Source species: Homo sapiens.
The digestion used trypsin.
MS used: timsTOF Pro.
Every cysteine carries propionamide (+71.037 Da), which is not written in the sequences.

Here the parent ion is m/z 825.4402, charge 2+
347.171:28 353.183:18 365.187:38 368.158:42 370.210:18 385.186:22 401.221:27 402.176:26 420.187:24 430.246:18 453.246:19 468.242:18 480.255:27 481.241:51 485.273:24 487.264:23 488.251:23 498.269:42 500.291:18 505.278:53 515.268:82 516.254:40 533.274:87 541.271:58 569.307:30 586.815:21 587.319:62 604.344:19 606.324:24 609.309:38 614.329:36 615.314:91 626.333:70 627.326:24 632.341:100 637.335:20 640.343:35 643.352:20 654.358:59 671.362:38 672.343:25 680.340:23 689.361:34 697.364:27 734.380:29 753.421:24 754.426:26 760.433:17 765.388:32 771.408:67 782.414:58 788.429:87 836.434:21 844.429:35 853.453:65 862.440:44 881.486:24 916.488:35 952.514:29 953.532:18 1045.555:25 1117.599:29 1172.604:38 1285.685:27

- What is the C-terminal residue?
  Phenylalanine (F)

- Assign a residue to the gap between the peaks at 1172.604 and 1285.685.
  The gap equals 113.081 and corresponds to leucine or isoleucine (L/I), which has a residue mass of 113.084.

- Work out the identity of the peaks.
  606.324 = y5, 734.380 = y6 +Q, 862.440 = y7 +Q, 1117.599 = y10 +VGV, 420.187 = b4, 533.274 = b5 +L, 632.341 = b6 +V, 689.361 = b7 +G, 788.429 = b8 +V, 916.488 = b9 +Q, 1172.604 = b11 +QQ, 1285.685 = b12 +L, 347.171 = y3-18, 402.176 = b4-18, 614.329 = b6-18, 615.314 = b6-17, 771.408 = b8-17, 505.278 = a5, 604.344 = a6, 760.433 = a8, 370.210 = int QQL, 498.269 = int QQQL

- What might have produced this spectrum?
  FANSLVGVQQQLQAF (99%)

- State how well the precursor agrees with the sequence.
  Since the calculated m/z is 825.4359, the error works out to +5.2 ppm.

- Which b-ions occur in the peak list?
  b4, b5, b6, b7, b8, b9, b11 and b12.